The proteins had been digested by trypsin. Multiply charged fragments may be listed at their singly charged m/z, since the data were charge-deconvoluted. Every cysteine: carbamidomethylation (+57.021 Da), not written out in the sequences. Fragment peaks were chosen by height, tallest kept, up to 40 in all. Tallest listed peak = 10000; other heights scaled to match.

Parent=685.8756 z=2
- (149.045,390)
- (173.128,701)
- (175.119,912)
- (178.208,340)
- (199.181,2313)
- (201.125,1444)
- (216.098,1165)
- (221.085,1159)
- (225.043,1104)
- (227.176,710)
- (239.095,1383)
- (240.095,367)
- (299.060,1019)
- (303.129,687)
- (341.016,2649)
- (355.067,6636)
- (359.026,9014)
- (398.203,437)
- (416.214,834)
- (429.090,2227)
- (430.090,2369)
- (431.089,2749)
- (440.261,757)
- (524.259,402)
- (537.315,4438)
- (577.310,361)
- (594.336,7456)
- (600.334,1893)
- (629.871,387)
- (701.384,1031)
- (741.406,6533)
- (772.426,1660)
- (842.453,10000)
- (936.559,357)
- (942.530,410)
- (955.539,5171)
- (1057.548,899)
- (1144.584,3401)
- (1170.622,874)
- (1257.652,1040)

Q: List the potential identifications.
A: LSSQLTFGPPPAR (confidence 99%)

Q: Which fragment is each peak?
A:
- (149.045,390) n/a
- (173.128,701) a2
- (175.119,912) y1
- (178.208,340) n/a
- (199.181,2313) n/a
- (201.125,1444) b2
- (216.098,1165) int(SQ)
- (221.085,1159) n/a
- (225.043,1104) n/a
- (227.176,710) n/a
- (239.095,1383) n/a
- (240.095,367) n/a
- (299.060,1019) n/a
- (303.129,687) int(SSQ)
- (341.016,2649) n/a
- (355.067,6636) n/a
- (359.026,9014) n/a
- (398.203,437) b4-H2O
- (416.214,834) b4
- (429.090,2227) n/a
- (430.090,2369) n/a
- (431.089,2749) n/a
- (440.261,757) y4
- (524.259,402) n/a
- (537.315,4438) y5
- (577.310,361) y6-NH3
- (594.336,7456) y6
- (600.334,1893) n/a
- (629.871,387) n/a
- (701.384,1031) n/a
- (741.406,6533) y7
- (772.426,1660) n/a
- (842.453,10000) y8
- (936.559,357) n/a
- (942.530,410) n/a
- (955.539,5171) y9
- (1057.548,899) n/a
- (1144.584,3401) n/a
- (1170.622,874) y11
- (1257.652,1040) y12

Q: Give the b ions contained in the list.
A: b2 and b4.

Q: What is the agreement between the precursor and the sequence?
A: The mass error is +0.9 ppm, as the calculated m/z is 685.8750.

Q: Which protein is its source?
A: Delta-1-pyrroline-5-carboxylate synthase-like (LOC113505779, A0A7E5WU82, Trichoplusia ni), residues 481 to 493.

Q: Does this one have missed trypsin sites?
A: Zero missed sites.